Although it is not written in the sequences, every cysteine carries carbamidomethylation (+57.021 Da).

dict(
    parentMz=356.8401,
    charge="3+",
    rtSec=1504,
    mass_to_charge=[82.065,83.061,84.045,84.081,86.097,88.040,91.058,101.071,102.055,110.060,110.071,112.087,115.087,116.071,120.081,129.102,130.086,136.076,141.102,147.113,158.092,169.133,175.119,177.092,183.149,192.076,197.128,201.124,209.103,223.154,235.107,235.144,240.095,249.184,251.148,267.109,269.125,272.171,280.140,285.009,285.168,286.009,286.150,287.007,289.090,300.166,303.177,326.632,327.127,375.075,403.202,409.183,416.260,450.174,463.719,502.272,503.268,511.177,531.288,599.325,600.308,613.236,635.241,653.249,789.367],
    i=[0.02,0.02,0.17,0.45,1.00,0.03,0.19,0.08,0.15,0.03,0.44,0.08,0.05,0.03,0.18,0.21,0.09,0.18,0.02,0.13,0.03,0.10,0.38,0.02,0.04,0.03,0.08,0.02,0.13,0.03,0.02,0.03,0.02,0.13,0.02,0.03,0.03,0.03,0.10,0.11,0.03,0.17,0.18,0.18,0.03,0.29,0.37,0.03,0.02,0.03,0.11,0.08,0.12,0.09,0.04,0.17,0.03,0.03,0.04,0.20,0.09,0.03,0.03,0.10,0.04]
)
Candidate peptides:
1) AAHEEDLQR (firm, 99%)
Modifications: none | Molecular formula: C43H69N15O17 | Precursor mass error: -1.0 ppm | Intensity explained: 50% | Observed mass: 1067.498 Da | Residues the ladder does not order: none
Explained peaks:
- imm E-18, 84.05
- imm L/I, 86.10
- imm D, 88.04
- imm Q, 101.07
- imm E, 102.06
- imm H, 110.07
- imm R-17, 112.09
- a2, 115.09
- y1-17, 158.09
- y1, 175.12
- internal AH, 209.10
- internal HE, 267.11
- b3, 280.14
- y2-18, 285.17
- y2-17, 286.15
- y2, 303.18
- b6^2, 327.13
- b4, 409.18
- y3, 416.26
- y7^2, 463.72
- internal HEED, 511.18
- y4, 531.29
- b6-18, 635.24
- b6, 653.25
- y6, 789.37

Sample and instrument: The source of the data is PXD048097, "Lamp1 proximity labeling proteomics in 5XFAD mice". Sampled organism(s): Mus musculus. Experimental condition: treatment: proximity labeling with Lamp1 bait. Proteins were digested with trypsin. The measurements used Q Exactive as the mass spectrometer and HCD for fragmentation.